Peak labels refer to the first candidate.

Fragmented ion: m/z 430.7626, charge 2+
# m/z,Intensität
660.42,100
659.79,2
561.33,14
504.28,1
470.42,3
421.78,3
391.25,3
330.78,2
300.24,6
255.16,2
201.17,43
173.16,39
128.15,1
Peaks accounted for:
ion	m/z
y3 +PFK	391.25
y4 +L	504.28
y5 +G	561.33
y6 +V	660.42
y6²⁺	330.78
b2 +TV	201.17
b3 +V	300.24
b5 +GL	470.42
a2	173.16
prec-H2O²⁺	421.78
Candidate sequences:
#1 TVVGLPFK	99%
Modifications: none
Elemental formula: C42H69N9O10
Monoisotopic mass: 859.5167 Da
Error: -7.1 ppm
Bond coverage: 4 of 7
From protein: 4-hydroxy-3-methylbut-2-en-1-yl diphosphate synthase (ferredoxin), chloroplastic (AB1Y20_000361, A0AB34K8B9)
Residues: 433-440
Protein's organism: Prymnesium parvum
Stretches of unproven order: T1-V2, P6-K8

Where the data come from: The sample originates from Prymnesium parvum. Recorded for this sample: strain: 12B1; material: lyophilized cell pellet; extract: tryptic peptides (urea/SDS lysate). Protease used: trypsin. Spectra were acquired by CID fragmentation; the instrument was Orbitrap Fusion. Fragment masses are of low resolution, good to about 0.5 m/z.